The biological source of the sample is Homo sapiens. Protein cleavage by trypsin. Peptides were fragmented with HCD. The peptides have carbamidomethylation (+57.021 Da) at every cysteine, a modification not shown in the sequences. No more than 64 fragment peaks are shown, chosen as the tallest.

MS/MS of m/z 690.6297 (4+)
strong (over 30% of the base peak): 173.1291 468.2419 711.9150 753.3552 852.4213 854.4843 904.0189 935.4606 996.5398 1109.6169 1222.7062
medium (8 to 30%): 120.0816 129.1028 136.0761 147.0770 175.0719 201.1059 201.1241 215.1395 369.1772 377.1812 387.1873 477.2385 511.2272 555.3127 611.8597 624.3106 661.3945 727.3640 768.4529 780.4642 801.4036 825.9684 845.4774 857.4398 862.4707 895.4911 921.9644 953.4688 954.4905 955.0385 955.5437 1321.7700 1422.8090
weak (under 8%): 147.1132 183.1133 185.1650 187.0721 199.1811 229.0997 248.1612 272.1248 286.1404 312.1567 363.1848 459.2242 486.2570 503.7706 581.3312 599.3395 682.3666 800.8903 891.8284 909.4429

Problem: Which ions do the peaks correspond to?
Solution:
mz,ion
147.1132,y1
248.1612,y2
780.4642,y6
895.4911,y7
996.5398,y8
1109.6169,y9
555.3127,y9++
1222.7062,y10
611.8597,y10++
1321.7700,y11
661.3945,y11++
1422.8090,y12
711.9150,y12++
768.4529,y13++
825.9684,y14++
854.4843,y15++
904.0189,y16++
862.4707,y23+++
175.0719,b2
511.2272,b5
624.3106,b6
753.3552,b7
377.1812,b7++
852.4213,b8
953.4688,b9
477.2385,b9++
129.1028,y1-H2O
845.4774,y15-H2O++
935.4606,b9-H2O
147.0770,a2
173.1291,internal VT-CO
183.1133,internal VT-H2O
201.1241,internal VT
215.1395,internal LT
272.1248,internal VGD
286.1404,internal GDL
387.1873,internal GDLT
120.0816,imm(F)

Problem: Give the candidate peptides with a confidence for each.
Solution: SSAQHLEVTVGDLTVIITDFKEKTK (99%)